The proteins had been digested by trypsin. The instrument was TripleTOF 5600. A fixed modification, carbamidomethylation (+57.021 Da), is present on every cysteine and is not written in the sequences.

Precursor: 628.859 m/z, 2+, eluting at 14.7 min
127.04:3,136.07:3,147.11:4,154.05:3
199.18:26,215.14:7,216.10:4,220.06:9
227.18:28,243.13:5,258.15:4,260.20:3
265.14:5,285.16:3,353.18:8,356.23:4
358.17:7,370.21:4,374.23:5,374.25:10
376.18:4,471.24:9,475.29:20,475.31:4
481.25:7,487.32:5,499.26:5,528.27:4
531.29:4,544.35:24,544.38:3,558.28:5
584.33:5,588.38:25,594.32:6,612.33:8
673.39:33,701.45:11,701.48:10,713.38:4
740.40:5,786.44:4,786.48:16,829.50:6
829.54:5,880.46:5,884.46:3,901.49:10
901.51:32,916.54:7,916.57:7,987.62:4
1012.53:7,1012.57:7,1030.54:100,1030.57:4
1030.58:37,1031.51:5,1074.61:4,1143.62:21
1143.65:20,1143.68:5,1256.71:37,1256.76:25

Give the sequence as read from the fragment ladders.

Charge 2+ and m/z 628.859 put the neutral mass of the precursor at 1255.703 Da.

Starting from water plus a proton (19.018), the y series reads from the C-terminus:
y1 147.11: +128.09 = K
y2 260.20: +113.09 = L/I
y4 487.32: +227.12 = maybe A + R, or L/I + N, or Q + V; order not shown
y5 544.35: +57.03 = G
y6 673.39: +129.04 = E
y7 786.48: +113.09 = L/I
y9 1030.54: +244.06 = maybe D + E; order not shown
y10 1143.62: +113.08 = L/I
From the last y ion to the intact peptide (MH+): 113.09 = L/I

The b series is read from the N-terminus and starts from a proton (1.007):
b2 227.18: +226.17 = a mass that would fit L/I + L/I
b4 471.24: +244.06 = maybe D + E; order not shown
b5 584.33: +113.09 = L/I
b6 713.38: +129.05 = E

From these steps alone: LL<244.06>LEG<227.12>LK. Any L could be I.

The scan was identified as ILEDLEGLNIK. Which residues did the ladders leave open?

The gap of 244.06 is ED, calculated 244.070.
The gap of 227.12 is LN, calculated 227.127.
The whole peptide comes to 1255.702 Da, against 1255.703 measured.

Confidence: secure, 99%
Explained peaks: y1 = 147.11, a2 = 199.18, b2 = 227.18, y2 = 260.20, int GLN = 285.16, y3-H2O = 356.23, b4 = 471.24, y4 = 487.32, y5 = 544.35, b5 = 584.33, y6 = 673.39, b6 = 713.38, y7 = 786.48, y8-NH3 = 884.46, y8 = 901.49, y9-H2O = 1012.53, y9 = 1030.54, y10 = 1143.62, precursor = 1256.71